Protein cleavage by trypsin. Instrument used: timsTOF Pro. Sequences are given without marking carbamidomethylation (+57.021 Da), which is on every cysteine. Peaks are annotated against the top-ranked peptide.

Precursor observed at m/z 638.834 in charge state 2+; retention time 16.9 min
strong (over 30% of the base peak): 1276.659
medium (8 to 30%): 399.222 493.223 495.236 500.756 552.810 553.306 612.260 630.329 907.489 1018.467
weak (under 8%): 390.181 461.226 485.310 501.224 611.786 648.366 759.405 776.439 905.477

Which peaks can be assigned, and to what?
y4 485.31 | y5 +Y 648.37 | y6 +Q 776.44 | y7 +E 905.48 | y9^2 +AK 552.81 | b5 501.22 | y6-17 759.41 | b6-17 612.26 | precursor-17^2 630.33 | precursor 1276.66

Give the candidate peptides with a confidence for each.
1. GDAKEQYPQIK, probability 0.99

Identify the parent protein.
Biopolymer transporter ExbD (BKM63_03815, A0A1J7CP45), residues 173 to 183.

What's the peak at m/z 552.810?
m/z 552.810 represents y9^2, namely the last 9 residues (AKEQYPQIK), charge 2+.